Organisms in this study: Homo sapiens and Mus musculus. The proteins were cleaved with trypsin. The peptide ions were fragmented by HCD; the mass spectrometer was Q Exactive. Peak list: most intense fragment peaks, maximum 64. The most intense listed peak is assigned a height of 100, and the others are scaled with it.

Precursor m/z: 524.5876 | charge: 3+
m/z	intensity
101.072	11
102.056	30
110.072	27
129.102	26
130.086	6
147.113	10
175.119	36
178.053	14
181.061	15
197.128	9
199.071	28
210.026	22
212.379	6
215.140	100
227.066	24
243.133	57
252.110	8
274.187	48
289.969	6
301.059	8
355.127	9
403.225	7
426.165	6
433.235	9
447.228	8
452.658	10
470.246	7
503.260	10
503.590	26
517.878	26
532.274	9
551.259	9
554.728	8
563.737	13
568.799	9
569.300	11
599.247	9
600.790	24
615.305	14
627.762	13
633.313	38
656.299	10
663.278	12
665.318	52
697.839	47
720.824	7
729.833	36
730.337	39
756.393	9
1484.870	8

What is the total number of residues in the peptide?
12 residues.

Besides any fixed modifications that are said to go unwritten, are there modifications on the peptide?
Yes, it carries oxidation on M8.

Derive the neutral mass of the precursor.
The value is 1570.741 Da, the product of (m/z − 1.00728) and 3.

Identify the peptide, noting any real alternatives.
#1 LEEVREHM(+15.99)EEVR [99%]

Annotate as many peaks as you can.
102.056 (imm(E)) | 110.072 (imm(H)) | 175.119 (y1+) | 215.140 (a2+) | 243.133 (b2+) | 274.187 (y2+) | 403.225 (y3+) | 447.228 (b7++) | 532.274 (y4+) | 551.259 (y8++) | 568.799 (y9-CH4SO++) | 569.300 (y9-CH4SO++ isotope) | 600.790 (y9++) | 615.305 (y5-CH4SO+) | 633.313 (y10-CH4SO++) | 656.299 (y10-H2O++) | 665.318 (y10++) | 697.839 (y11-CH4SO++) | 720.824 (y11-H2O++) | 729.833 (y11++) | 730.337 (y11++ isotope) | 756.393 (b6+)

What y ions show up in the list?
y1, y2, y3, y4, y8, y9, y10 and y11.

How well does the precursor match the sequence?
From the calculated m/z, 524.5876, an error of 0.0 ppm follows.

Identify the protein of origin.
Apolipoprotein E (Apoe, P08226, Mus musculus), residues 239 to 250.